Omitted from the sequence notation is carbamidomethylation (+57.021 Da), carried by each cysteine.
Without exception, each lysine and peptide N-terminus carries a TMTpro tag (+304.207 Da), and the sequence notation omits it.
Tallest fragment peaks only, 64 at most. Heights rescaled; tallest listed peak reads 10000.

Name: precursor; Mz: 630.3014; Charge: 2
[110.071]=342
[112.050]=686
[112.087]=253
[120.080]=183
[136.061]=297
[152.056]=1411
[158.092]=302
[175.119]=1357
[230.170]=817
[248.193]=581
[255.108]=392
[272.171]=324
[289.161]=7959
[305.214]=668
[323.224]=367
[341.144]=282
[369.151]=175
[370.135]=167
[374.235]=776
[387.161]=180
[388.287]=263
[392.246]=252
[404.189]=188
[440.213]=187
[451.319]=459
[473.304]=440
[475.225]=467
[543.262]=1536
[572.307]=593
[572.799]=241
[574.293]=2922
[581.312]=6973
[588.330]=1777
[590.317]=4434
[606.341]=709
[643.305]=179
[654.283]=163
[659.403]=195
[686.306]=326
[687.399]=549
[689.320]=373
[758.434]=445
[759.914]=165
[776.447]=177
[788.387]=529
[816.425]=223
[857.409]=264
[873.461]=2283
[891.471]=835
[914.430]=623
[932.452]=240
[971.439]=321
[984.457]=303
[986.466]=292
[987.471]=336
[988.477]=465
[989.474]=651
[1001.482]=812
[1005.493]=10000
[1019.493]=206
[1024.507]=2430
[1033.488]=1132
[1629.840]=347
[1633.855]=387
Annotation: 112.087 = immonium R-NH3; 158.092 = y(1)-NH3; 175.119 = y(1); 289.161 = y(2); 305.214 = intact tag; 387.161 = y(3)-NH3; 404.189 = y(3); 473.304 = b(2)-H3PO4; 475.225 = y(4); 574.293 = y(5); 581.312 = precursor-H3PO4++; 588.330 = b(3)-H3PO4; 686.306 = b(3); 687.399 = b(4)-H3PO4; 689.320 = y(6); 758.434 = b(5)-H3PO4; 788.387 = y(7); 873.461 = b(6)-H3PO4; 971.439 = b(6)
First choice: S(ph)VDVADNR (prob. 99%)
Calculated mass: 1258.5879 Da
Mass error: +0.2 ppm
Matched intensity: 44%
Backbone bonds with an ion: 7 of 7
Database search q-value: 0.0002
Source protein: Ankyrin repeat and SOCS box protein 3 (Asb3, Q9WV72)
Neutral mass: 1258.588 Da
Residues the ladder does not order: none

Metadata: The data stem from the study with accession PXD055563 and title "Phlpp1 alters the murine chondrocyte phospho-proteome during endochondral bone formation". Organism of origin: Mus musculus. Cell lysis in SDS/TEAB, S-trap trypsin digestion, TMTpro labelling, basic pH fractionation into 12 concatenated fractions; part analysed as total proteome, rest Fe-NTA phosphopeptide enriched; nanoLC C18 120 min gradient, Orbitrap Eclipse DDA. Recorded for this sample: material: chondrocytes; extract: phosphopeptide enriched (Fe-NTA); fraction: 01. Protease: trypsin.